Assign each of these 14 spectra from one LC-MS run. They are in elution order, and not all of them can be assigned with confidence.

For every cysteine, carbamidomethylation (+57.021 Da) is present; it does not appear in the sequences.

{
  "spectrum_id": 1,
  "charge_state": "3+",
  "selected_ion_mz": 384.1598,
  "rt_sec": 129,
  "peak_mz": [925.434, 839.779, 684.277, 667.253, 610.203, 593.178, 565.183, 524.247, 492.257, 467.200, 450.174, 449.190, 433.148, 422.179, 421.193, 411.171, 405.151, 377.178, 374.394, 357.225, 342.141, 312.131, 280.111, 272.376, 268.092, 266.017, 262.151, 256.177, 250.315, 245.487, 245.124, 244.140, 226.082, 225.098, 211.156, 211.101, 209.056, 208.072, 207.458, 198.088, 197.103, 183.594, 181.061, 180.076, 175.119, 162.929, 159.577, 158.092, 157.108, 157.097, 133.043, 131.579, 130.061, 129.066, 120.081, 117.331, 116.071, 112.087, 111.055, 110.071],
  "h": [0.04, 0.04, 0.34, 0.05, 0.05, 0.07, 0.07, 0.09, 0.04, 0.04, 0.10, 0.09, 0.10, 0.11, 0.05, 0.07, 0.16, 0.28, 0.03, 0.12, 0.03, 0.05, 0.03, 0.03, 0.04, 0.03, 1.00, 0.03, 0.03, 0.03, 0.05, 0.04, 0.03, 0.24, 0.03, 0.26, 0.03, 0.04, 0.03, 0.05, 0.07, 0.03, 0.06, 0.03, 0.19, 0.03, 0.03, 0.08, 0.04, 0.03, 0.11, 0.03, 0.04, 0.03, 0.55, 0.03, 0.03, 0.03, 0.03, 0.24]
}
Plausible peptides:
1. QNSHCFDSR, probability 99%
Modifications: only the fixed ones
Interpreted peaks:
  175.12 y(1)
  262.15 y(2)
  131.58 y(2)²⁺
  377.18 y(3)
  524.25 y(4)
  684.28 y(5)
  411.17 y(6)²⁺
  467.20 b(4)
  157.11 y(1)-H2O
  158.09 y(1)-NH3
  244.14 y(2)-H2O
  245.12 y(2)-NH3
  667.25 y(5)-NH3
  225.10 b(2)-H2O
  226.08 b(2)-NH3
  312.13 b(3)-H2O
  449.19 b(4)-H2O
  450.17 b(4)-NH3
  610.20 b(5)-NH3
  110.07 Imm-H
  112.09 Imm-R-NH3
  120.08 Imm-F
  133.04 Imm-C(cam)

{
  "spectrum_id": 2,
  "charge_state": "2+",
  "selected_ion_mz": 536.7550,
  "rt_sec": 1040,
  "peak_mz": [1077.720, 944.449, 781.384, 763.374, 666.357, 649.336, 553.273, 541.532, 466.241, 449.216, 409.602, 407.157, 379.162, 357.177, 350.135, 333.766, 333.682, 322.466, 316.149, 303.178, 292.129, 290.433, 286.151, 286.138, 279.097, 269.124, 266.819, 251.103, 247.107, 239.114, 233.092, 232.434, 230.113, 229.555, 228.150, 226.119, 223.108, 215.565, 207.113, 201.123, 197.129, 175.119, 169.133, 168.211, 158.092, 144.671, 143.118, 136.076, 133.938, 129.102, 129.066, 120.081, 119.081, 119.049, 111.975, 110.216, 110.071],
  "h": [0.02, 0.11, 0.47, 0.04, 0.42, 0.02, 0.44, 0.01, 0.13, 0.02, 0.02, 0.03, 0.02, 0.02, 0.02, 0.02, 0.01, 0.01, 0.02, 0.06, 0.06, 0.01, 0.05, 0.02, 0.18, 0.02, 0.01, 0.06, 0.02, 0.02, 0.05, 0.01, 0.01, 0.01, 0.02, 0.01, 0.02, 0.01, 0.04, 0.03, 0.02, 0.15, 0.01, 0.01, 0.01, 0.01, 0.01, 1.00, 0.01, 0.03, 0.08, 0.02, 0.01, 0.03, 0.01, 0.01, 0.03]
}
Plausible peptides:
1. GAYDLSYQR, probability 99%
Modifications: none
Interpreted peaks:
  175.12 y(1)
  303.18 y(2)
  466.24 y(3)
  553.27 y(4)
  666.36 y(5)
  333.68 y(5)²⁺
  781.38 y(6)
  944.45 y(7)
  129.07 b(2)
  292.13 b(3)
  407.16 b(4)
  158.09 y(1)-NH3
  286.15 y(2)-NH3
  449.22 y(3)-NH3
  649.34 y(5)-NH3
  763.37 y(6)-H2O
  379.16 a(4)
  201.12 int. LS
  223.11 int. SY-CO
  233.09 int. SY-H2O
  251.10 int. SY
  279.10 int. YD
  316.15 int. DLS
  350.14 int. AYD
  136.08 Imm-Y

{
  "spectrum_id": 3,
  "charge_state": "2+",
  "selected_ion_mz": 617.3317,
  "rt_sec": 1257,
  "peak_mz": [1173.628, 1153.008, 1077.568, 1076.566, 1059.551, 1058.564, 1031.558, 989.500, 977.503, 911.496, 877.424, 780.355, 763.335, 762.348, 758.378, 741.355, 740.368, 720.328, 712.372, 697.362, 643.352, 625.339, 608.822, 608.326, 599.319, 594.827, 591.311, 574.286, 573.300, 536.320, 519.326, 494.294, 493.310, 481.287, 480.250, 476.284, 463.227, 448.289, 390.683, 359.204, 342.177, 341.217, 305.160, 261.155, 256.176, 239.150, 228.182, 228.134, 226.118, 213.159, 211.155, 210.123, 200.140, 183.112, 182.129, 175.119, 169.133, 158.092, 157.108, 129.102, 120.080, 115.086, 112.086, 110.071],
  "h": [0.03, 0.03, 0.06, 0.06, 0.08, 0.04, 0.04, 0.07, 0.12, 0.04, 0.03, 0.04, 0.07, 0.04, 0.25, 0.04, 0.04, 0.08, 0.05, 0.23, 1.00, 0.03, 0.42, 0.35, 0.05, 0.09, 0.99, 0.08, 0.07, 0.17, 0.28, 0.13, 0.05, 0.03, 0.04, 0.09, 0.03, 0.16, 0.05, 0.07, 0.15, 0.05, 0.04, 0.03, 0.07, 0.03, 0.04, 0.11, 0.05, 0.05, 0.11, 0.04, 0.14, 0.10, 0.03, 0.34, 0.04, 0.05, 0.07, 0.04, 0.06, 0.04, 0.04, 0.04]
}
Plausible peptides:
1. QRKETDLTSR, probability 65%
Interpreted peaks:
  175.12 y(1)
  476.28 y(4)
  591.31 y(5)
  643.35 b(5)
  758.38 b(6)
  1059.55 b(9)
  157.11 y(1)-H2O
  158.09 y(1)-NH3
  573.30 y(5)-H2O
  574.29 y(5)-NH3
  625.34 b(5)-H2O
  740.37 b(6)-H2O
  741.36 b(6)-NH3
  608.33 p-H2O²⁺
  608.82 p-NH3²⁺
  112.09 Imm-R-NH3

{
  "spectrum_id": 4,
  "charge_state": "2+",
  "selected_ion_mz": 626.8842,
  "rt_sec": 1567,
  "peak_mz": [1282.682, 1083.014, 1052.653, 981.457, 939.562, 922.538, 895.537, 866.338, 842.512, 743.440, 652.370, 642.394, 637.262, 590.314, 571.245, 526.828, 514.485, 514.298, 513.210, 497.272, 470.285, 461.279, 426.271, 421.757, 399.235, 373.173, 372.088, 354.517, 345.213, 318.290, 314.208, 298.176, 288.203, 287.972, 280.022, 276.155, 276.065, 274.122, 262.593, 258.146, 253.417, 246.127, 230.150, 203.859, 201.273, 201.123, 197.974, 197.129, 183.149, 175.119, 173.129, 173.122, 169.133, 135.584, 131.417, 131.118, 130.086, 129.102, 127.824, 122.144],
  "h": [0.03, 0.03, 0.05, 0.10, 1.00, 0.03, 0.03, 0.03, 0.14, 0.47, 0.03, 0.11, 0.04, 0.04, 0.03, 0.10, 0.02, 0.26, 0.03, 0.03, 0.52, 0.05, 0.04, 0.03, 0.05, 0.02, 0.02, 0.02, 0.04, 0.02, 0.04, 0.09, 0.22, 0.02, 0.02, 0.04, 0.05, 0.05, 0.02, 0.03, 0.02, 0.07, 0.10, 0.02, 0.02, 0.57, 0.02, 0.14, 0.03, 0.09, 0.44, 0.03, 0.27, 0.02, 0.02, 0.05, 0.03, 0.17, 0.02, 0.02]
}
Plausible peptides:
1. SLLPVTKPEIR, probability 99%
Modifications: none
Interpreted peaks:
  175.12 y(1)
  288.20 y(2)
  514.30 y(4)
  642.39 y(5)
  743.44 y(6)
  842.51 y(7)
  421.76 y(7)²⁺
  939.56 y(8)
  470.29 y(8)²⁺
  1052.65 y(9)
  526.83 y(9)²⁺
  201.12 b(2)
  314.21 b(3)
  399.24 y(3)-H2O
  497.27 y(4)-NH3
  922.54 y(8)-NH3
  461.28 y(8)-H2O²⁺
  173.13 a(2)
  169.13 int. PV-CO
  197.13 int. PV
  230.15 int. TK
  298.18 int. PVT
  426.27 int. PVTK
  652.37 int. PVTKPE

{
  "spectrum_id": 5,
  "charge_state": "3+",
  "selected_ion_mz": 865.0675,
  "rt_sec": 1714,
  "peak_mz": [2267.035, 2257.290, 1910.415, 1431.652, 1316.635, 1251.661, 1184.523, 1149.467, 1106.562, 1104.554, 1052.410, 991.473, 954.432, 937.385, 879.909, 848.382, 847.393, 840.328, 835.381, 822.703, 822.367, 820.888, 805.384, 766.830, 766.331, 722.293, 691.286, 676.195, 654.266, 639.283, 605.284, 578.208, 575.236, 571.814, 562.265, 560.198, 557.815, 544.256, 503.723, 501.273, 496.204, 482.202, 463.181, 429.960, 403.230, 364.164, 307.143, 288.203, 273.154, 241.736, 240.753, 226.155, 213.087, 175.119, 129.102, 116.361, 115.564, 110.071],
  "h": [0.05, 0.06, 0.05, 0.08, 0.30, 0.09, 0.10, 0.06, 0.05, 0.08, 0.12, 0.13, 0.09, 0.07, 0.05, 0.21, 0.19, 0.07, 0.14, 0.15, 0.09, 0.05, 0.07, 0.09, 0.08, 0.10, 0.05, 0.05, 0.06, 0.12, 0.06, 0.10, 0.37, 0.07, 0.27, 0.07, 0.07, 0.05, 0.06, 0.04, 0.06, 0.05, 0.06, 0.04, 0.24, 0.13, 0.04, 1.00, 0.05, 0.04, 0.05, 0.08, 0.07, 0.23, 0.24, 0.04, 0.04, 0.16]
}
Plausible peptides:
1. KPPDADGCLHADPDLGVLCPTGCK, probability 90%
Modifications: only the fixed ones
Interpreted peaks:
  307.14 y(2)
  364.16 y(3)
  562.27 y(5)
  722.29 y(6)
  835.38 y(7)
  991.47 y(9)
  1104.55 y(10)
  1316.64 y(12)
  1431.65 y(13)
  1184.52 y(22)²⁺
  822.37 y(23)³⁺
  226.16 b(2)
  954.43 b(9)
  639.28 b(12)²⁺
  879.91 b(17)²⁺
  129.10 y(1)-H2O
  544.26 y(5)-H2O
  496.20 int. PPDAD
  110.07 Imm-H
  822.70 y(23)³⁺+i

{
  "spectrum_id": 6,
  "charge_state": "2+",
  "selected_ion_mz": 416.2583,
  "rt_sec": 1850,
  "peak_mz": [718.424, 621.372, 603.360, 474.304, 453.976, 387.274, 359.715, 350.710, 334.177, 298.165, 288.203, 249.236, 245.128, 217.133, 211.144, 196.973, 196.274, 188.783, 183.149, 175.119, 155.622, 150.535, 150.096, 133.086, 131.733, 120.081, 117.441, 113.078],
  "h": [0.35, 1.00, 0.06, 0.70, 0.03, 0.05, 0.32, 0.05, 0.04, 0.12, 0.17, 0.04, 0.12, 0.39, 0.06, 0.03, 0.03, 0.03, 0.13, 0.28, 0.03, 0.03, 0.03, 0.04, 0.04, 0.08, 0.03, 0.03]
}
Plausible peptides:
1. LPFSVIR, probability 99%
Modifications: none
Interpreted peaks:
  175.12 y(1)
  288.20 y(2)
  387.27 y(3)
  474.30 y(4)
  621.37 y(5)
  718.42 y(6)
  359.72 y(6)²⁺
  211.14 b(2)
  603.36 y(5)-H2O
  350.71 y(6)-H2O²⁺
  183.15 a(2)
  217.13 int. PF-CO
  245.13 int. PF
  334.18 int. FSV
  120.08 Imm-F

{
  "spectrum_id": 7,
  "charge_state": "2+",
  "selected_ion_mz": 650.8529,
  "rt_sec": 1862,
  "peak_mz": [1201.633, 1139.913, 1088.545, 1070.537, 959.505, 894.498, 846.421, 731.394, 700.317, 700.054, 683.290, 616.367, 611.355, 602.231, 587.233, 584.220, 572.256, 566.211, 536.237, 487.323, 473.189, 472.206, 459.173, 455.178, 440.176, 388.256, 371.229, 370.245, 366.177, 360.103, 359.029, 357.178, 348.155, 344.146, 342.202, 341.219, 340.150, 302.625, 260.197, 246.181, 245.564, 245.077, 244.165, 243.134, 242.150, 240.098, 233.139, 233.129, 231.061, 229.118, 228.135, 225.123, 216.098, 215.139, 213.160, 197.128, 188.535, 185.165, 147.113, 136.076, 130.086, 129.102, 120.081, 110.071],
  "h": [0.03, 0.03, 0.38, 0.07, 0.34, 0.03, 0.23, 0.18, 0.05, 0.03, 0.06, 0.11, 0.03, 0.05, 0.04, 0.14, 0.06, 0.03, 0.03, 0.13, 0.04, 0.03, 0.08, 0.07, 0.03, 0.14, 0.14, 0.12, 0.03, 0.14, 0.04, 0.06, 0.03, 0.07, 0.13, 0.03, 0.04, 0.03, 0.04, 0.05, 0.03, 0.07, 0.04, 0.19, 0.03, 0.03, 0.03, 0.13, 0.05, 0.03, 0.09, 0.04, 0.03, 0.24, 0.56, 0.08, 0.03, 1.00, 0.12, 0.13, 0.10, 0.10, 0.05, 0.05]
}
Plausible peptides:
1. VLELDDEVQIK, probability 99%
Modifications: none
Interpreted peaks:
  147.11 y(1)
  260.20 y(2)
  388.26 y(3)
  487.32 y(4)
  616.37 y(5)
  731.39 y(6)
  846.42 y(7)
  959.51 y(8)
  1088.55 y(9)
  1201.63 y(10)
  213.16 b(2)
  342.20 b(3)
  129.10 y(1)-H2O
  130.09 y(1)-NH3
  370.25 y(3)-H2O
  371.23 y(3)-NH3
  1070.54 y(9)-H2O
  185.17 a(2)
  215.14 int. LE-CO
  225.12 int. LE-H2O
  228.14 int. VQ
  229.12 int. LD
  231.06 int. DD
  242.15 int. QI
  243.13 int. LE
  245.08 int. DE
  341.22 int. VQI
  344.15 int. LDD
  357.18 int. EVQ
  360.10 int. DDE
  459.17 int. DDEV
  472.21 int. DEVQ
  473.19 int. ELDD

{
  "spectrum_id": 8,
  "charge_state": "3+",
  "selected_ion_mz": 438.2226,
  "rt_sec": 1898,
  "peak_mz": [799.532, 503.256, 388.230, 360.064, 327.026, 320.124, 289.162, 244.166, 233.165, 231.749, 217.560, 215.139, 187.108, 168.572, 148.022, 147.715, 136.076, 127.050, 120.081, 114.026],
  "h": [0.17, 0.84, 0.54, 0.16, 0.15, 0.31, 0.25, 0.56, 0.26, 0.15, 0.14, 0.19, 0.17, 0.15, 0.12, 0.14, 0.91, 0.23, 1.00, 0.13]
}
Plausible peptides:
1. GDFIITYDVNR, probability 90%
Modifications: none
Interpreted peaks:
  289.16 y(2)
  388.23 y(3)
  503.26 y(4)
  320.12 b(3)
  215.14 int. IT
  120.08 Imm-F
  136.08 Imm-Y

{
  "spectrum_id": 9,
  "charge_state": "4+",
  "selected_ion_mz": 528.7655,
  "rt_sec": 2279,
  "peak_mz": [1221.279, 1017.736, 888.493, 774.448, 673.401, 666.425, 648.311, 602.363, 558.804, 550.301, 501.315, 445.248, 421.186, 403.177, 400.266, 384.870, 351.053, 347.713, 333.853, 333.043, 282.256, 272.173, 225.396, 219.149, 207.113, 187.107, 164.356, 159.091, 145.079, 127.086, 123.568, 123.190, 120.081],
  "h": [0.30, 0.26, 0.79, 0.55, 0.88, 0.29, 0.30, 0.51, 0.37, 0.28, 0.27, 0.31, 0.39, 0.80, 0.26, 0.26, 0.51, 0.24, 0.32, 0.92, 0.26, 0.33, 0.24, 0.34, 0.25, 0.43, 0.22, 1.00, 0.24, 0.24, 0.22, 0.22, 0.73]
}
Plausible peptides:
1. FSWFVDDVEVNTATTKPR, probability 99%
Modifications: none
Interpreted peaks:
  272.17 y(2)
  400.27 y(3)
  501.32 y(4)
  602.36 y(5)
  673.40 y(6)
  774.45 y(7)
  888.49 y(8)
  558.80 y(10)²⁺
  421.19 b(3)
  403.18 b(3)-H2O
  207.11 a(2)
  120.08 Imm-F
  159.09 Imm-W

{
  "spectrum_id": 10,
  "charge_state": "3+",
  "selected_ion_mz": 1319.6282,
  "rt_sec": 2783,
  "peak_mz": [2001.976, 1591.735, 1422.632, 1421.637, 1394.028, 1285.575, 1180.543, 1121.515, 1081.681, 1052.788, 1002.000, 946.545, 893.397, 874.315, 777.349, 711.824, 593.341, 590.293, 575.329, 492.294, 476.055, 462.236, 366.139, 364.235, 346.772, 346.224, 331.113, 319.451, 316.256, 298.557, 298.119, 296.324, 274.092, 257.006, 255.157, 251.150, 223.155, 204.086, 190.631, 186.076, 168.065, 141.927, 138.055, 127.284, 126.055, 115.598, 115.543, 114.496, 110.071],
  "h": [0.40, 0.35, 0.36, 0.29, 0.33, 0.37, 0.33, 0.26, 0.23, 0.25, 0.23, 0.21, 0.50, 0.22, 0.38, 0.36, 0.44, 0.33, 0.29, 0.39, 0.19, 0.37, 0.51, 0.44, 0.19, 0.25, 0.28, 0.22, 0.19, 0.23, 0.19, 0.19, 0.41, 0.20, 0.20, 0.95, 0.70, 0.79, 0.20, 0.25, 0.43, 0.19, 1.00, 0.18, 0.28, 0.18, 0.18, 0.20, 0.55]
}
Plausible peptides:
1. HLIQTPSGCGEQNMIGMTPTVIAVHYLDSTDQWEK, probability 90%
Modifications: only the fixed ones | Species: Bos taurus
Interpreted peaks:
  462.24 y(3)
  590.29 y(4)
  893.40 y(7)
  1121.52 y(9)
  1421.64 y(11)
  1591.74 y(13)
  2001.98 y(17)
  251.15 b(2)
  364.24 b(3)
  492.29 b(4)
  593.34 b(5)
  1180.54 b(11)
  1422.63 b(13)
  711.82 b(13)²⁺
  777.35 b(14)²⁺
  346.22 b(3)-H2O
  575.33 b(5)-H2O
  223.16 a(2)
  110.07 Imm-H

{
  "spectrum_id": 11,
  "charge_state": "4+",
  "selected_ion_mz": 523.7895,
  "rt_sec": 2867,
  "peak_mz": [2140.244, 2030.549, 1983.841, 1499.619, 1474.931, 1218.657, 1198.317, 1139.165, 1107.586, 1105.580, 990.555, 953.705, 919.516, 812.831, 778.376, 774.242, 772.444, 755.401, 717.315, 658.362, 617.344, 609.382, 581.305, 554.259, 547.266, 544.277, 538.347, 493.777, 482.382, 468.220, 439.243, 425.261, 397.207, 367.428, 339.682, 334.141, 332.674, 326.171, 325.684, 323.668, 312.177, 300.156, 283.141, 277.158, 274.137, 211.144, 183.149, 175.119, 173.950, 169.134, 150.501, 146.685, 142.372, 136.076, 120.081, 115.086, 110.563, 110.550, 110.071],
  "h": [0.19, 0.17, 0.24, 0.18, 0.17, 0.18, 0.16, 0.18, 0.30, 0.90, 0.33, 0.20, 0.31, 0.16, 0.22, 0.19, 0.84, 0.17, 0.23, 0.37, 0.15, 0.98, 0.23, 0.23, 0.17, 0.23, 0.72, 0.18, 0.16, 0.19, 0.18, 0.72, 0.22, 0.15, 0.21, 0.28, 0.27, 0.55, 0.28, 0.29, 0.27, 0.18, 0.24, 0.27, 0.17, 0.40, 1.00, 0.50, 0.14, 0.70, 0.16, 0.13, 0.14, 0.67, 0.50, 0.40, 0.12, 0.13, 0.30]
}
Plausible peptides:
1. DKHSIPVPLDAFYALIHR, probability 99%
Modifications: none
Interpreted peaks:
  175.12 y(1)
  312.18 y(2)
  425.26 y(3)
  538.35 y(4)
  609.38 y(5)
  772.44 y(6)
  919.52 y(7)
  990.56 y(8)
  1105.58 y(9)
  1218.66 y(10)
  658.36 y(11)²⁺
  439.24 y(11)³⁺
  468.22 b(4)
  581.31 b(5)
  339.68 b(6)²⁺
  183.15 int. IP-CO
  211.14 int. IP
  300.16 int. LDA
  326.17 int. PLD
  334.14 int. DAF
  397.21 int. PLDA
  544.28 int. PLDAF
  110.07 Imm-H
  120.08 Imm-F
  136.08 Imm-Y

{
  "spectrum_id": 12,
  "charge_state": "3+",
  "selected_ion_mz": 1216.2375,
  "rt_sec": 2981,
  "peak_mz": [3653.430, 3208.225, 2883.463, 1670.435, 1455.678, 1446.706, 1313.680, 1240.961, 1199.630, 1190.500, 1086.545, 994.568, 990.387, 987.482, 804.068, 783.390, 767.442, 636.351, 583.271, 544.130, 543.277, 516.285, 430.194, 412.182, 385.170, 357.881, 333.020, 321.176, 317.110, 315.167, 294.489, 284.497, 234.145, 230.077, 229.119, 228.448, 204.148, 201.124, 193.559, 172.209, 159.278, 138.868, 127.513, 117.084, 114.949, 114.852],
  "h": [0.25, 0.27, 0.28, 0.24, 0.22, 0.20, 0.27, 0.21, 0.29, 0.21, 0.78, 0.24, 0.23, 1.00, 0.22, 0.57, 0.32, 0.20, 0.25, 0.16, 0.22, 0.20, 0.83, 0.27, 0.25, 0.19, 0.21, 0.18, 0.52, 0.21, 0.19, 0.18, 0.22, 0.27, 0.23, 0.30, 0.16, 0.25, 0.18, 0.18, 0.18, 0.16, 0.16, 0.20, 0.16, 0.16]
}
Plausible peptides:
1. LSNDIMGSYDEM[Oxidation]KLDYTNNLNIVGFSLDFSSK, probability 65%
2. LSNDIM[Oxidation]GSYDEMKLDYTNNLNIVGFSLDFSSK, probability 25%
Interpreted peaks (best match):
  234.15 y(2)
  321.18 y(3)
  583.27 y(5)
  783.39 y(7)
  987.48 y(9)
  1086.55 y(10)
  1199.63 y(11)
  1313.68 y(12)
  201.12 b(2)
  315.17 b(3)
  430.19 b(4)
  543.28 b(5)
  412.18 b(4)-H2O
  229.12 int. DI
  230.08 int. ND
  317.11 int. SND

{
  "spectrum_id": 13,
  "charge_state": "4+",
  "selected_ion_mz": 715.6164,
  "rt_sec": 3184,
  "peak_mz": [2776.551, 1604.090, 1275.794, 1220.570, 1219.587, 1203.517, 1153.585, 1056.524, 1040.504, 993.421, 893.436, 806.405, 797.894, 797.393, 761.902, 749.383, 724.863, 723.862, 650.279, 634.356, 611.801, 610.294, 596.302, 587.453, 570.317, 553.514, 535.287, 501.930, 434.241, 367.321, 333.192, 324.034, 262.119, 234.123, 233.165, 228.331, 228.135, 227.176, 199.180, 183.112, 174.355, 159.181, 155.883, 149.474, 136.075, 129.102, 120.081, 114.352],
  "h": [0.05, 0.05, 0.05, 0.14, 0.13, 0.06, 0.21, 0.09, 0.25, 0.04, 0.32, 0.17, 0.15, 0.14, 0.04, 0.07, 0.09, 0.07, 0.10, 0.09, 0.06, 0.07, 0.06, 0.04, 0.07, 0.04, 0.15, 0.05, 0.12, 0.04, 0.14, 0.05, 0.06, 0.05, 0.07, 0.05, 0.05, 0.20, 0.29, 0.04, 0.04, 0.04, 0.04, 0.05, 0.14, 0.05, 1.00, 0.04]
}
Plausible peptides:
1. ILEDVKQDDYLNFILFSGDVTTWK, probability 99%
Modifications: none
Interpreted peaks:
  333.19 y(2)
  434.24 y(3)
  535.29 y(4)
  634.36 y(5)
  749.38 y(6)
  806.41 y(7)
  893.44 y(8)
  1040.50 y(9)
  1153.59 y(10)
  227.18 b(2)
  570.32 b(5)
  1056.52 b(9)
  1219.59 b(10)
  610.29 b(10)²⁺
  723.86 b(12)²⁺
  797.39 b(13)²⁺
  129.10 y(1)-H2O
  199.18 a(2)
  228.14 int. LN
  234.12 int. NF-CO
  262.12 int. NF
  120.08 Imm-F
  136.08 Imm-Y
  797.89 b(13)²⁺+i

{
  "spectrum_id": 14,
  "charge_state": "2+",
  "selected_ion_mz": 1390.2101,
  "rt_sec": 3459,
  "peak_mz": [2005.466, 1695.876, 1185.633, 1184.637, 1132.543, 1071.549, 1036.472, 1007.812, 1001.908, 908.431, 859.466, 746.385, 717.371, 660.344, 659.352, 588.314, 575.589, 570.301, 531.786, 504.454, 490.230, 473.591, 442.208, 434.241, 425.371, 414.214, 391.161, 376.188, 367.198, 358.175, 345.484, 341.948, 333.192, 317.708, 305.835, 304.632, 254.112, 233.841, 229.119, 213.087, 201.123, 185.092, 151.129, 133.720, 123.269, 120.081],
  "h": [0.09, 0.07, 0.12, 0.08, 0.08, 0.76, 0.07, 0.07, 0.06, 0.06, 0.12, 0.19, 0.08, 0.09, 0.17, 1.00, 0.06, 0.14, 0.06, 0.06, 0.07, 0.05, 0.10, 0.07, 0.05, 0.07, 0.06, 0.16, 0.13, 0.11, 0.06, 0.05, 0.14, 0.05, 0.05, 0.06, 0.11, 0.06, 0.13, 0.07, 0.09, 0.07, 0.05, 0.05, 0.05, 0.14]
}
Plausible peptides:
1. EVFAPSSIFQDNFLIPDISAPGTWK, probability 90%
Modifications: none
Interpreted peaks:
  333.19 y(2)
  434.24 y(3)
  588.31 y(5)
  659.35 y(6)
  746.39 y(7)
  859.47 y(8)
  1071.55 y(10)
  1184.64 y(11)
  229.12 b(2)
  376.19 b(3)
  570.30 y(5)-H2O
  358.18 b(3)-H2O
  201.12 a(2)
  185.09 int. PS
  213.09 int. PD
  391.16 int. FQD
  442.21 int. PGTW
  490.23 int. DNFL
  120.08 Imm-F
  1185.63 y(11)+i

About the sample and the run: The enzyme used for digestion was trypsin. MS used: Q Exactive.